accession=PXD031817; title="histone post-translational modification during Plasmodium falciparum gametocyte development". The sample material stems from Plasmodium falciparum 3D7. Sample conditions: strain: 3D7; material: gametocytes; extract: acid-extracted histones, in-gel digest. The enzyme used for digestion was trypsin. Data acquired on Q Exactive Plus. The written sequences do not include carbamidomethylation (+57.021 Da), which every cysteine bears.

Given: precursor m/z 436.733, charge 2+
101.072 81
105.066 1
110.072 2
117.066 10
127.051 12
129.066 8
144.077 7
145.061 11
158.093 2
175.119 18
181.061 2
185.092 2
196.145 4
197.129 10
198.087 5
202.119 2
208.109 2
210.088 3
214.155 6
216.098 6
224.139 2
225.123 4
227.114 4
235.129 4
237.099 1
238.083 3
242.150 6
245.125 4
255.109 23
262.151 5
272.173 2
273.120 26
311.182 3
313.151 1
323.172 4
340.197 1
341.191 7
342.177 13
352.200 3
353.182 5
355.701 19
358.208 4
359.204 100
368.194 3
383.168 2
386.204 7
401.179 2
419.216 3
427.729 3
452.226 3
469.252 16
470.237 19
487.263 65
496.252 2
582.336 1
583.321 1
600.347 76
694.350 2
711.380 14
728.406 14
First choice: GSQIQPSR
Confidence in the match: very high
Runners-up: none
Calculated mass: 871.4512 Da
Explained intensity: 88%
Measured neutral mass: 871.451 Da
Fragment ions: 359.20 y3; 101.07 imm. Q; 600.35 y5; 487.26 y4; 273.12 b3; 255.11 b3-H2O; 355.70 y6-H2O 2+; 470.24 y4-NH3; 175.12 y1; 469.25 y4-H2O; 728.41 y6; 711.38 y6-NH3; 342.18 y3-NH3; 127.05 b2-H2O; 145.06 b2; 117.07 a2; 386.20 b4; 341.19 y3-H2O; 216.10 internal SQ; 242.15 internal QI; 214.16 internal QI-CO; 198.09 internal SQ-H2O; 262.15 y2; 358.21 a4; 235.13 y4-H2O 2+; 245.13 a3; 368.19 b4-H2O; 427.73 parent-H2O 2+; 158.09 y1-NH3; 496.25 b5-H2O; 185.09 internal PS; 582.34 y5-H2O; 313.15 internal QPS; 583.32 y5-NH3